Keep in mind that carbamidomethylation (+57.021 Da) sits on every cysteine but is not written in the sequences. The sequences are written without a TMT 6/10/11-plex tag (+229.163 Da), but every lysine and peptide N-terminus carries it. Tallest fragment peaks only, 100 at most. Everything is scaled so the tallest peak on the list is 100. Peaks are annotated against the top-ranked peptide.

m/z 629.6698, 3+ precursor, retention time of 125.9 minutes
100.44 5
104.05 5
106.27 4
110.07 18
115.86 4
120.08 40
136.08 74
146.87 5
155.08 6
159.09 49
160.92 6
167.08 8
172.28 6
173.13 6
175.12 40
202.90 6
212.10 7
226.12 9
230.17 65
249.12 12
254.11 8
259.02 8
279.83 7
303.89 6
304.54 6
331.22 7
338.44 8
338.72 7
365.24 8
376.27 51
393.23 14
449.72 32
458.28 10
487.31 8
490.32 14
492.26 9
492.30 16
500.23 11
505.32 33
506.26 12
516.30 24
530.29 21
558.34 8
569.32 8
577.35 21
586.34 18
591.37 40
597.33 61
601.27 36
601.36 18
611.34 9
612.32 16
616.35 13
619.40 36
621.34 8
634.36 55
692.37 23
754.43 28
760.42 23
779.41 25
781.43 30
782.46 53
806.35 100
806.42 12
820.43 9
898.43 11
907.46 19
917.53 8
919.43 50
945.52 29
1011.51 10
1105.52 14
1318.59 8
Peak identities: 376.27 [y1]; 490.32 [y2]; 577.35 [y3]; 692.37 [y4]; 779.41 [y5]; 393.23 [b1]; 619.40 [b3]; 782.46 [b4]; 945.52 [b5]; 365.24 [a1]; 917.53 [a5]; 136.08 [imm(Y)]; 230.17 [intact tag]
Assignment: YLLYYYSDSNK 99%
Modifications: only the fixed ones; Molecular formula: C84[13C]8H133N15[15N]2O25; Calculated monoisotopic mass: 1885.9868 Da; Precursor mass error: +0.4 ppm; Bond coverage: 9 of 10

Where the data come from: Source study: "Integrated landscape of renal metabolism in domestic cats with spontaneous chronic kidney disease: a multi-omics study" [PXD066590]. Species sampled: Felis catus. Conditions of this sample: material: kidney medulla. The protease here was trypsin. Data were collected on Orbitrap Fusion Lumos.